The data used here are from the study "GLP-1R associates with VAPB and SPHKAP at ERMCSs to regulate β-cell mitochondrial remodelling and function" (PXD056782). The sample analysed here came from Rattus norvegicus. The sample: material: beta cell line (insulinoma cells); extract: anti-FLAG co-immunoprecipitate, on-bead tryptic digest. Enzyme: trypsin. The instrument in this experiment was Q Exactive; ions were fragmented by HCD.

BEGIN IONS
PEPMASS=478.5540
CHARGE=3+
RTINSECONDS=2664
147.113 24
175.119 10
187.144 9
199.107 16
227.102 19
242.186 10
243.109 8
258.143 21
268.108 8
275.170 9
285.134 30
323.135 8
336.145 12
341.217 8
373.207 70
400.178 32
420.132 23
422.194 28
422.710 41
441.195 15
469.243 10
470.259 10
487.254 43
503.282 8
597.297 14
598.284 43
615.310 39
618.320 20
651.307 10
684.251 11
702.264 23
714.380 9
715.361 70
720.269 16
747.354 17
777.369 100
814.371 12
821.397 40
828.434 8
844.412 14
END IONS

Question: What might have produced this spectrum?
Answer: FHC(diox)VGGSVQNPEK - highly likely

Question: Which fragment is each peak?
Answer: y3 373.207, y4 487.254, y5-NH3 598.284, y5 615.310, b2 285.134, y1 147.113, b3 420.132, b7-H2O 702.264, y2-H2O 258.143, b7 720.269, y5-H2O 597.297, y4-H2O 469.243, y6 714.380

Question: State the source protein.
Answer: Neuroendocrine convertase 2 (Pcsk2, P28841), residues 465 to 477.